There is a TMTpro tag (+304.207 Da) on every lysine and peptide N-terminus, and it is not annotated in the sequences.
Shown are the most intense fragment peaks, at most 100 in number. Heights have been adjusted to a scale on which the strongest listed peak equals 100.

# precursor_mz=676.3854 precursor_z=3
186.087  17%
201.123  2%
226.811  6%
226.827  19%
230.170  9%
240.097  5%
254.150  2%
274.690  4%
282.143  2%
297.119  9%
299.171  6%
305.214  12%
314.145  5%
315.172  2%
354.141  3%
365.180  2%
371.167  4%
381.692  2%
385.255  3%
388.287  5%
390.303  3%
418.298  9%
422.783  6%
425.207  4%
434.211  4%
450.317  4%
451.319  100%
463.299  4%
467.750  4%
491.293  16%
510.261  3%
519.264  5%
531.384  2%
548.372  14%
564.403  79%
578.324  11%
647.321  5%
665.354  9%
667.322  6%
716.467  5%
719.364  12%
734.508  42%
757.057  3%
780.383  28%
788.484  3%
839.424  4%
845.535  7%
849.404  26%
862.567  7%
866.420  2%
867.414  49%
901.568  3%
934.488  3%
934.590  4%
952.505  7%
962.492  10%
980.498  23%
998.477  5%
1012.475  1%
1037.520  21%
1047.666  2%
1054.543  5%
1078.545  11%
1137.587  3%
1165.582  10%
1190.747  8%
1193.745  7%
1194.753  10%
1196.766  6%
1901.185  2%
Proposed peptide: WSSDSLGQQGLLK, confident, 99%
Monoisotopic mass: 2026.1344 Da
Precursor error: -0.0 ppm
Intensity explained: 68%
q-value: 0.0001
Source protein: Putative RTX family exoprotein (Bd1623, Q6MMK5)
Order not shown by the fragments: G10-L11
Annotation: 451.319 = y1, 564.403 = y2, 734.508 = y4, 862.567 = y5, 491.293 = b1, 578.324 = b2, 665.354 = b3, 780.383 = b4, 867.414 = b5, 980.498 = b6, 1037.520 = b7, 1165.582 = b8, 845.535 = y5-NH3, 849.404 = b5-H2O, 962.492 = b6-H2O, 463.299 = a1, 839.424 = a5, 952.505 = a6, 1137.587 = a8, 186.087 = internal-GQ, 201.123 = internal-SL, 299.171 = internal-LGQ, 314.145 = internal-GQQ, 371.167 = internal-GQQG, 305.214 = whole tag

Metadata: Biological source: Bdellovibrio bacteriovorus HD100. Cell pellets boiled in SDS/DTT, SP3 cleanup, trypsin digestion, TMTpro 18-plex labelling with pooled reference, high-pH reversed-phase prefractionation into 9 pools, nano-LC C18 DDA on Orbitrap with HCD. Conditions of this sample: strain: HD100 and K-12 MG1655; material: cell pellet; genotype: wild type; medium: Ca/HEPES buffer. Cleavage enzyme: trypsin. Acquisition instrument: Orbitrap Fusion Lumos.